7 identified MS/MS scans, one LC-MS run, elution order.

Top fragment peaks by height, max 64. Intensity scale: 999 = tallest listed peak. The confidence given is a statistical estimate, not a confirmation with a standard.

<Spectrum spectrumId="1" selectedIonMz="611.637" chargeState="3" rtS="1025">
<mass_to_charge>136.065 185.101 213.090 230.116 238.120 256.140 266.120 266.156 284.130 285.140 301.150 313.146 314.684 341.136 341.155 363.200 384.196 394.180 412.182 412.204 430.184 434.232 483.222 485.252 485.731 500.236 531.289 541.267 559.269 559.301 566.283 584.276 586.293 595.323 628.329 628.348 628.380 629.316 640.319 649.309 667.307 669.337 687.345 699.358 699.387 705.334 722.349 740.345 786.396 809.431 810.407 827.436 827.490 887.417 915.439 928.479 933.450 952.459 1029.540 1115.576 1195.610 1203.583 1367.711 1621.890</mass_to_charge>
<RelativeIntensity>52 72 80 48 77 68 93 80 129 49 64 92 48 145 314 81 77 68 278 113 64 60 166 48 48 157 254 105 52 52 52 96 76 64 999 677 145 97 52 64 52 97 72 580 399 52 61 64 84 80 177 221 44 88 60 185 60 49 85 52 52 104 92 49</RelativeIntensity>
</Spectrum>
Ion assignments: 363.200 = y3; 434.232 = y4; 531.289 = y5; 266.156 = y5++; 628.329 = y6; 314.684 = y6++; 699.358 = y7; 827.436 = y8; 928.479 = y9; 1029.540 = y10; 430.184 = b5; 809.431 = y8-H2O; 810.407 = y8-NH3; 213.090 = b2-H2O; 284.130 = b3-H2O; 341.155 = b4-H2O; 412.182 = b5-H2O; 483.222 = b6-H2O; 584.276 = b7-H2O; 786.396 = b9-H2O; 887.417 = b10-H2O; 230.116 = int TQ; 301.150 = int TQA
Sequences that fit:
#1 ETAGAATTTTTQAPPASEK (firm, 99%)

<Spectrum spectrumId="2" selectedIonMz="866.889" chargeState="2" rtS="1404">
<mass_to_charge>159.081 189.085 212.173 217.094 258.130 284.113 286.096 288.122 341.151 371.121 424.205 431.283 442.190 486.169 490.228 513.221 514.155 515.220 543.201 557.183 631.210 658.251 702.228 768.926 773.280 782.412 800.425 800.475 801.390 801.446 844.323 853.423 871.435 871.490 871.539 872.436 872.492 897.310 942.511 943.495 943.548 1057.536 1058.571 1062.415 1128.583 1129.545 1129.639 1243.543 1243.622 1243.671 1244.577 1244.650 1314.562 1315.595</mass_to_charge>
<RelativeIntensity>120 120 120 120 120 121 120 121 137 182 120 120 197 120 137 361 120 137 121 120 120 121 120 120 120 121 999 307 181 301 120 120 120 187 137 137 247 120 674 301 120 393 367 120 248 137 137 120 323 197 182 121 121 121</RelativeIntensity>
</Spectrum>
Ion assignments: 800.425 = y8; 871.490 = y9; 942.511 = y10; 1057.536 = y11; 1128.583 = y12; 1243.622 = y13; 782.412 = y8-H2O; 853.423 = y9-H2O; 286.096 = b3-H2O; 658.251 = b7-H2O; 773.280 = b8-H2O; 844.323 = b9-H2O; 189.085 = a2; 288.122 = int ESA
Sequences that fit:
#1 TDSDADADAAPGESAALR (good, 90%)

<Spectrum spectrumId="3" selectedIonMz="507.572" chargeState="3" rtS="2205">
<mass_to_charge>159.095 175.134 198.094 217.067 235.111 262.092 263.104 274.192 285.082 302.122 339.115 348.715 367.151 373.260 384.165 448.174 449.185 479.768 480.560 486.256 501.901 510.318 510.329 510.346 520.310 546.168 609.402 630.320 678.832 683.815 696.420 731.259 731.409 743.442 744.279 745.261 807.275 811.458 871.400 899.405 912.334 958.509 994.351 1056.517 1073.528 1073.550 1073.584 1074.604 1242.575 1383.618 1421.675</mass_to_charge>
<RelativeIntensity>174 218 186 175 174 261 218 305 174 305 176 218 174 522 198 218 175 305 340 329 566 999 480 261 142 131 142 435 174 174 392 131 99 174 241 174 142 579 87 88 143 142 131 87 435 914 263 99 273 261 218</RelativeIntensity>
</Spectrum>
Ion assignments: 274.192 = y2; 373.260 = y3; 510.318 = y4; 609.402 = y5; 696.420 = y6; 348.715 = y6++; 811.458 = y7; 958.509 = y8; 479.768 = y8++; 1073.528 = y9; 630.320 = y10++; 262.092 = b2; 448.174 = b3; 912.334 = b7; 1056.517 = y9-NH3; 1242.575 = y10-NH3; 678.832 = y11-NH3++; 198.094 = b2-CH4SO; 546.168 = b4-NH3; 807.275 = b6-H2O; 994.351 = b8-NH3; 501.901 = p-NH3+++; 235.111 = int DF-CO; 263.104 = int DF; 302.122 = int WD; 449.185 = int WDF; 159.095 = imm. W
Sequences that fit:
#1 M[Oxidation]NWDFDSVHVVR (firm, 99%)

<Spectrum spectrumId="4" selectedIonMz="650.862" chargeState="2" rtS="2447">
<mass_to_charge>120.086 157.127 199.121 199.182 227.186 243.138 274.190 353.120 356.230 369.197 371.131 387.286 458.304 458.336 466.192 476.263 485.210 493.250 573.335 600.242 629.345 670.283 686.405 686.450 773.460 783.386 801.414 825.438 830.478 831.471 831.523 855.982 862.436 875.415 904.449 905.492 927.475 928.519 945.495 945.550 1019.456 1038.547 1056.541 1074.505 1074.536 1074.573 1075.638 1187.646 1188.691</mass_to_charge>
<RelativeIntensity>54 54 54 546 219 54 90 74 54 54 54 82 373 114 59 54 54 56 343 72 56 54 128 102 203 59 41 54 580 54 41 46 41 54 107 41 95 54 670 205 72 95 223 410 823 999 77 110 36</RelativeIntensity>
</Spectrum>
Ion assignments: 274.190 = y2; 387.286 = y3; 458.304 = y4; 573.335 = y5; 686.405 = y6; 773.460 = y7; 830.478 = y8; 945.495 = y9; 1074.536 = y10; 1187.646 = y11; 227.186 = b2; 356.230 = b3; 927.475 = y9-H2O; 1056.541 = y10-H2O; 199.182 = a2; 243.138 = int IE; 831.471 = y8 isotope
Sequences that fit:
#1 LIEDGSLDALVR (firm, 99%)

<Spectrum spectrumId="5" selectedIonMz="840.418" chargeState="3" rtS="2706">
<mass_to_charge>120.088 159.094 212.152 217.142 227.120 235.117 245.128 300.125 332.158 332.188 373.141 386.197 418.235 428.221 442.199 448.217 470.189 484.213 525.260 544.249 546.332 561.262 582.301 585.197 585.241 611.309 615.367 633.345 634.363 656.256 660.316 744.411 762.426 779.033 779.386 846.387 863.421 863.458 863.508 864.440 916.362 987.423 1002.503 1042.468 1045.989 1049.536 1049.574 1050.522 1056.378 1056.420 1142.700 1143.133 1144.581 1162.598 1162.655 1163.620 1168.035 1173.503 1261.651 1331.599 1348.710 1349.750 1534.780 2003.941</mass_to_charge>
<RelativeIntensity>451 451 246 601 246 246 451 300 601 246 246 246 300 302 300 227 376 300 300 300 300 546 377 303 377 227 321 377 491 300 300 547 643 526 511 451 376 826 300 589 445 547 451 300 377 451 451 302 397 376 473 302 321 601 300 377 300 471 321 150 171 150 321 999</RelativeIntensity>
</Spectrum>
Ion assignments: 418.235 = y4; 546.332 = y5; 633.345 = y6; 762.426 = y7; 863.458 = y8; 1049.536 = y9; 525.260 = y9++; 1162.598 = y10; 1261.651 = y11; 1348.710 = y12; 1534.780 = y14; 2003.941 = y18; 1002.503 = y18++; 1045.989 = y19++; 1168.035 = y21++; 779.033 = y21+++; 615.367 = y6-H2O; 744.411 = y7-H2O; 846.387 = y8-NH3; 1144.581 = y10-H2O; 1042.468 = b19-H2O++; 332.158 = int PFS; 373.141 = int DQE; 470.189 = int PDQE; 656.256 = int PDQEDA; 159.094 = imm. W; 1050.522 = y9 isotope; 1163.620 = y10 isotope
Sequences that fit:
#1 LAPFSPDQEDASVLWTESKDVGK (firm, 99%)

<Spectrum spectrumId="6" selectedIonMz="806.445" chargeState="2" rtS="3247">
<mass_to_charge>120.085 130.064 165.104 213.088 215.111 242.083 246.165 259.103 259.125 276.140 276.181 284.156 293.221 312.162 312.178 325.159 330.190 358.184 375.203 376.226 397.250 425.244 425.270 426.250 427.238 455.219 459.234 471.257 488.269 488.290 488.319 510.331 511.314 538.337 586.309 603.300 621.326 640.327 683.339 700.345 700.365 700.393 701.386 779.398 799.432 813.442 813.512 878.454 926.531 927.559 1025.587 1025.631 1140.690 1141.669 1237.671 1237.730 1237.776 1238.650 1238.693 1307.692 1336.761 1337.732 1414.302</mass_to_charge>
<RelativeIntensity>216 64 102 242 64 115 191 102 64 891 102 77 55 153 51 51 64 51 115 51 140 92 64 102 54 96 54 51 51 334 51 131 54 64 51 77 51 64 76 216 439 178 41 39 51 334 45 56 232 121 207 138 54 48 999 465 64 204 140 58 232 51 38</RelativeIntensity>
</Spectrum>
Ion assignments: 246.165 = y2; 488.290 = y4; 603.300 = y5; 700.365 = y6; 813.442 = y7; 926.531 = y8; 1025.587 = y9; 1336.761 = y12; 276.140 = b2; 375.203 = b3; 799.432 = b7; 1237.671 = b11; 471.257 = y4-NH3; 683.339 = y6-NH3; 259.103 = b2-NH3; 358.184 = b3-NH3; 455.219 = b4-NH3; 120.085 = a1; 213.088 = int PD; 425.244 = int PDVL
Sequences that fit:
#1 FQVPDVLLPDLEAR (firm, 99%)

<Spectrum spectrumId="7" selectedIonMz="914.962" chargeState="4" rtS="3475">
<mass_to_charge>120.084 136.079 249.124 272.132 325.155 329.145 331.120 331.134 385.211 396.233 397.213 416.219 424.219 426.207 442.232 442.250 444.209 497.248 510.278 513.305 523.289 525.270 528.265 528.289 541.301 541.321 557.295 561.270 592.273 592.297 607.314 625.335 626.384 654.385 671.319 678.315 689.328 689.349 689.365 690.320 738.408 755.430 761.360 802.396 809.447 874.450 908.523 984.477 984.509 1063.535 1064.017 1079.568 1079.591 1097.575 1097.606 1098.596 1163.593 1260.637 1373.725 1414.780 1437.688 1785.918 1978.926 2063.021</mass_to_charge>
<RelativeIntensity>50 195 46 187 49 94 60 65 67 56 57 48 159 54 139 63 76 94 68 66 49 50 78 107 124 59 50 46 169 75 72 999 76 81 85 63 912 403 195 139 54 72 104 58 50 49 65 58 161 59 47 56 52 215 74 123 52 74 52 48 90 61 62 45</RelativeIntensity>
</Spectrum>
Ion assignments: 592.273 = y6; 689.328 = y7; 802.396 = y8; 416.219 = y12+++; 761.360 = y14++; 1978.926 = y18; 1063.535 = y19++; 1163.593 = y21++; 442.232 = b5; 541.301 = b6; 654.385 = b7; 755.430 = b8; 984.509 = b11; 1097.575 = b12; 1260.637 = b13; 625.335 = y7-CH4SO; 671.319 = y7-H2O; 738.408 = y8-CH4SO; 809.447 = y9-CH4SO; 908.523 = y10-CH4SO; 1785.918 = y17-CH4SO; 424.219 = b5-H2O; 523.289 = b6-H2O; 1079.568 = b12-H2O; 513.305 = a6; 626.384 = a7; 329.145 = int GVGD; 331.120 = int TGGD; 385.211 = int GDVI; 120.084 = imm. F; 690.320 = y7 isotope; 1098.596 = b12 isotope
Sequences that fit:
#1 LGVGDVITGGDLYATVFENTLM[Oxidation]QHHVALPPGSM[Oxidation]GK (good, 90%)

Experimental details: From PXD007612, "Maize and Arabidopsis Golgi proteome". The study's record names Arabidopsis thaliana and Zea mays. The study compares the proteomes of ER and Golgi membranes isolated by flotation centrifugation from etiolated maize coleoptiles and young Arabidopsis leaves, focusing on cell wall synthesis enzymes. Maize Golgi membranes were further separated by free-flow electrophoresis into fractions to examine how the proteins are distributed across them. Proteins were cut into peptides with trypsin. The data come from TripleTOF 5600.